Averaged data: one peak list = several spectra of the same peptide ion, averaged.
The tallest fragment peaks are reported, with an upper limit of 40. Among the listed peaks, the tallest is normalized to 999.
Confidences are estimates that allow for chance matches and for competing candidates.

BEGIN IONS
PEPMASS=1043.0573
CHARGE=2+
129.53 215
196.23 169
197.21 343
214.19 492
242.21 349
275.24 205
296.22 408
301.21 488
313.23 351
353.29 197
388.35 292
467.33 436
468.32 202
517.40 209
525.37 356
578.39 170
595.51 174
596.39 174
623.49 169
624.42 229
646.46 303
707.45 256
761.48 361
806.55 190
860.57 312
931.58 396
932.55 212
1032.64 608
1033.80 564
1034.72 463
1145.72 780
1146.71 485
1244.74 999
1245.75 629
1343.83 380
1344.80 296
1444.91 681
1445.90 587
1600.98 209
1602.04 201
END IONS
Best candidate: QLAGN[+0.9840]GVTVVLTAVDEELGAK
Confidence: 98%
PTMs: deamidation on N5
Intensity explained: 75%
Peaks accounted for:
y3+	275.24
y4+	388.35
y5+	517.40
y6+	646.46
y7+	761.48
y8+	860.57
y9+	931.58
y10+	1032.64
y11+	1145.72
y12+	1244.74
y13+	1343.83
y14+	1444.91
y16+	1600.98
b2+	242.21
b3+	313.23
b3-NH3+	296.22
b4-NH3+	353.29
b5-H2O+	467.33
b6-NH3+	525.37
b7-NH3+	624.42
a2+	214.19
y9+ iso1	932.55
y11+ iso1	1146.71
y12+ iso1	1245.75
y13+ iso1	1344.80
y14+ iso1	1445.90
y16+ iso1	1602.04

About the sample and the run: Sample origin: Zea mays. Note that fragmentation was by HCD. Fragments were measured at unit resolution, so match them within 0.5 m/z.